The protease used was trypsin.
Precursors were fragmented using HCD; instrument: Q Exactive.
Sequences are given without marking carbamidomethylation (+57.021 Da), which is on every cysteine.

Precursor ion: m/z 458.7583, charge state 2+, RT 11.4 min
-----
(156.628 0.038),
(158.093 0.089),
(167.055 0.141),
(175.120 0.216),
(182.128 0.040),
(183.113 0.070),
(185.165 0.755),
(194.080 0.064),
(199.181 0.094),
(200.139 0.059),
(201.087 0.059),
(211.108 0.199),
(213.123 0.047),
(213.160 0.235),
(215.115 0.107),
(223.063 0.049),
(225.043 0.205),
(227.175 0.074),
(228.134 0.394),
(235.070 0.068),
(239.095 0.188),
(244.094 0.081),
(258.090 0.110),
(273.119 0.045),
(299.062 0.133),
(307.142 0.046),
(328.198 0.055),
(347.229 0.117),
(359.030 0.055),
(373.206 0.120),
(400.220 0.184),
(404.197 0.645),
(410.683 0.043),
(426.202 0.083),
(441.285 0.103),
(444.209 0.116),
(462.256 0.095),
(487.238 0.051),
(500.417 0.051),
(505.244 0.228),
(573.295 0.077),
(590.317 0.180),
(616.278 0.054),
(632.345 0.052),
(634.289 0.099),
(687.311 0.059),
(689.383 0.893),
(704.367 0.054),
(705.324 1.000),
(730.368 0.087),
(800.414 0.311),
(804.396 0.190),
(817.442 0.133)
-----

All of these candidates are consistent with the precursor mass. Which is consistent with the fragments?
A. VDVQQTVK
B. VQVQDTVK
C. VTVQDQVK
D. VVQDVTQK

Option B. The b and y ions that match come to 2 for A, 6 for B, 1 for C and 2 for D.

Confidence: near certain
Annotated peaks: 689.38: y6, 228.13: b2, 800.41: y7-NH3, 211.11: b2-NH3, 400.22: y7-H2O++, 590.32: y5, 817.44: y7, 347.23: y3, 444.21: int(VQDT), 462.26: y4, 200.14: a2